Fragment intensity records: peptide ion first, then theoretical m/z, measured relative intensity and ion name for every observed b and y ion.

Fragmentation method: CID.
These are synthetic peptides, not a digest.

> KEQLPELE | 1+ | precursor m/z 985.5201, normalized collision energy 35
386.203 : 2 [b3]
487.240 : 33 [y4]
499.287 : 53 [b4]
596.340 : 3 [b5]
600.324 : 16 [y5]
725.383 : 26 [b6]
728.383 : 4 [y6]
838.467 : 100 [b7]
857.425 : 4 [y7]

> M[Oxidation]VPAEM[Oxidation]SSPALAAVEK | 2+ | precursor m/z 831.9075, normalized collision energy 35
446.261 : 2 [y4]
517.298 : 2 [y5]
691.279 : 2 [b6]
708.856 : 100 [y14 2+]
798.472 : 4 [y8]
865.343 : 1 [b8]
885.504 : 2 [y9]
972.536 : 3 [y10]
1119.571 : 4 [y11]
1146.517 : 1 [b11]
1217.554 : 1 [b12]
1248.614 : 2 [y12]
1288.591 : 1 [b13]
1416.704 : 9 [y14]

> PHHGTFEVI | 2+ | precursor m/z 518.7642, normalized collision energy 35
231.170 : 4 [y2]
235.119 : 3 [b2]
339.161 : 1 [b6 2+]
372.178 : 2 [b3]
403.683 : 26 [b7 2+]
453.217 : 100 [b8 2+]
530.247 : 1 [b5]
677.315 : 3 [b6]
802.409 : 2 [y7]
806.358 : 12 [b7]
905.426 : 6 [b8]

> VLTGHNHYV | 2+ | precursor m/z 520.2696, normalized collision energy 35
213.160 : 10 [b2]
281.150 : 15 [y2]
314.207 : 4 [b3]
335.159 : 3 [y5 2+]
363.670 : 2 [y6 2+]
380.198 : 9 [b7 2+]
414.193 : 61 [y7 2+]
418.208 : 3 [y3]
461.730 : 100 [b8 2+]
470.735 : 51 [y8 2+]
508.288 : 5 [b5]
532.251 : 5 [y4]
622.331 : 2 [b6]
669.310 : 4 [y5]
726.332 : 12 [y6]
759.390 : 29 [b7]
827.379 : 42 [y7]
940.464 : 1 [y8]

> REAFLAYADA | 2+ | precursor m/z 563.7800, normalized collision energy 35
205.082 : 12 [y2]
276.119 : 13 [y3]
357.188 : 2 [b3]
426.224 : 52 [b7 2+]
439.182 : 28 [y4]
461.743 : 29 [b8 2+]
504.257 : 6 [b4]
510.219 : 12 [y5]
519.256 : 100 [b9 2+]
617.341 : 22 [b5]
623.304 : 4 [y6]
688.378 : 61 [b6]
770.372 : 2 [y7]
851.441 : 45 [b7]
922.478 : 47 [b8]
1037.505 : 2 [b9]

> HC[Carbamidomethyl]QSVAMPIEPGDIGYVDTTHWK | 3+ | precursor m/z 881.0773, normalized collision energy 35
298.097 : 3 [b2]
333.192 : 4 [y2]
407.670 : 1 [b7 2+]
443.725 : 2 [y7 2+]
456.197 : 6 [b8 2+]
470.251 : 2 [y3]
512.739 : 2 [b9 2+]
513.187 : 2 [b4]
525.256 : 1 [y8 2+]
553.767 : 5 [y9 2+]
571.299 : 3 [y4]
577.260 : 2 [b10 2+]
610.309 : 8 [y10 2+]
612.256 : 5 [b5]
654.297 : 2 [b12 2+]
667.822 : 3 [y11 2+]
672.346 : 10 [y5]
683.293 : 14 [b6]
696.333 : 2 [y12 2+]
744.859 : 100 [y13 2+]
768.353 : 4 [b14 2+]
787.373 : 14 [y6]
796.863 : 5 [b15 2+]
809.381 : 7 [y14 2+]
814.333 : 65 [b7]
865.923 : 4 [y15 2+]
886.442 : 5 [y7]
911.386 : 2 [b8]
914.449 : 35 [y16 2+]
927.929 : 1 [b17 2+]
979.969 : 9 [y17 2+]
1015.488 : 9 [y18 2+]
1024.470 : 14 [b9]
1035.967 : 2 [b19 2+]
1049.505 : 8 [y8]
1065.022 : 3 [y19 2+]
1106.526 : 34 [y9]
1108.538 : 8 [y20 2+]
1153.513 : 65 [b10]
1155.020 : 12 [b21 2+]
1172.568 : 6 [y21 2+]
1219.611 : 8 [y10]
1248.060 : 6 [b22 2+]
1252.583 : 5 [y22 2+]
1334.638 : 2 [y11]
1391.659 : 3 [y12]
1422.614 : 4 [b13]
1488.712 : 29 [y13]
1535.698 : 2 [b14]
1617.754 : 2 [y14]